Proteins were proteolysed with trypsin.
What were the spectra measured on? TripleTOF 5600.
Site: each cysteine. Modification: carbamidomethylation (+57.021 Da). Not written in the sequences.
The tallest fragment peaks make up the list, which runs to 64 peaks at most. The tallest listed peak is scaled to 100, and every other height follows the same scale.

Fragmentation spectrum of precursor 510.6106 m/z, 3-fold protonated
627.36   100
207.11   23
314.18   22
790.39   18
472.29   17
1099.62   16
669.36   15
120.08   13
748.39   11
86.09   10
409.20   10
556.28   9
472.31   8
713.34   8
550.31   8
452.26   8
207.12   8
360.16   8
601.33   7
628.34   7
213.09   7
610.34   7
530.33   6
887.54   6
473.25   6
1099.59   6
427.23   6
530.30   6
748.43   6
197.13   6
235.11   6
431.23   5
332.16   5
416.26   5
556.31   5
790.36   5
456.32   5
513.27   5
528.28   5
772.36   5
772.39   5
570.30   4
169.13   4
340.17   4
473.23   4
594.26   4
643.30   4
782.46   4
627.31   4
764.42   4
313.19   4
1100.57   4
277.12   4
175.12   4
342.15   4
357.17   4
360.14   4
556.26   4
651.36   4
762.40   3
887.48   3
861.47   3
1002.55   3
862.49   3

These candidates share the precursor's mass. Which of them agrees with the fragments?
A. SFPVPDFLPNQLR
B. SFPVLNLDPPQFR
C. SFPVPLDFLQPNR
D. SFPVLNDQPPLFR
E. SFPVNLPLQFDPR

Option A.

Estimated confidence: firm
Peaks accounted for: 86.09 immonium L/I, 235.11 b2, 314.18 y5++, 332.16 b3, 360.16 internal PDF, 416.26 y3, 431.23 b4, 513.27 y4-NH3, 528.28 b5, 530.30 y4, 570.30 internal PDFLP, 627.36 y5, 643.30 b6, 669.36 internal PVPDFL, 772.36 b7-H2O, 1002.55 y8, 1099.59 y9